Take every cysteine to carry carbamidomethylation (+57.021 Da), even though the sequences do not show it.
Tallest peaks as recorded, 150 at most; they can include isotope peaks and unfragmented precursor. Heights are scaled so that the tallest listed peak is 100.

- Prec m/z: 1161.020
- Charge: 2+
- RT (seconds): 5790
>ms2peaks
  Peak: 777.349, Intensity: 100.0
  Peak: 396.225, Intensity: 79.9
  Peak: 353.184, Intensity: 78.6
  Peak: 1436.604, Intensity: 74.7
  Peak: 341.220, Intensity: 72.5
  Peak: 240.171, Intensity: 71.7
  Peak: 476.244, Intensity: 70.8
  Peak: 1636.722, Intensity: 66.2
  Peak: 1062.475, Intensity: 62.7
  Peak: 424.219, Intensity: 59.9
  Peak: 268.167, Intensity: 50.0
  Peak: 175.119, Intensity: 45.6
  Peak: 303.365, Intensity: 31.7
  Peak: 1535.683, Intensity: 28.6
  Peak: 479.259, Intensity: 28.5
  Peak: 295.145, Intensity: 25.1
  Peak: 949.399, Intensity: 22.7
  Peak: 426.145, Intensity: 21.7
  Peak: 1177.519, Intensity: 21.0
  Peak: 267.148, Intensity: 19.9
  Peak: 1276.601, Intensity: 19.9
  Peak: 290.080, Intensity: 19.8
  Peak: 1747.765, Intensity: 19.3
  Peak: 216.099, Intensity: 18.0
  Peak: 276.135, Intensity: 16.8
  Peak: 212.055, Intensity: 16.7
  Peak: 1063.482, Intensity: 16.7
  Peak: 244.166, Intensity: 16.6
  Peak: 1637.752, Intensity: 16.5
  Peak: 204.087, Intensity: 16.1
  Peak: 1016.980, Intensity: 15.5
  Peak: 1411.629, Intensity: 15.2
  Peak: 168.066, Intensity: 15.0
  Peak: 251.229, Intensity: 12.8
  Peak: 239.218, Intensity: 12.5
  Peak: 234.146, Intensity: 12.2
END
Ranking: {"ECPGIQTVCVDLGDWDATER": "99%"}
Formula: C96H149N27O36S2
Explained intensity: 55%
Cleavages seen: 10 of 19
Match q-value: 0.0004
Precursor neutral mass: 2320.025 Da
Annotated peaks: 175.12: y1 +R | 476.24: y4 +ATE | 777.35: y6 +WD | 949.40: y8 +GD | 1062.48: y9 +L | 1177.52: y10 +D | 1436.60: y12 +CV | 1535.68: y13 +V | 1636.72: y14 +T | 290.08: b2 +EC | 1747.77: y15-NH3 | 426.15: b4-H2O | 1411.63: b13-H2O | 268.17: internal PGI | 396.23: internal PGIQ | 1063.48: y9 iso1

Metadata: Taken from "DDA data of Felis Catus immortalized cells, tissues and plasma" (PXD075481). Organism(s): Felis catus. The peptides result from digestion with trypsin. Acquisition details: instrument Q Exactive HF, fragmentation HCD.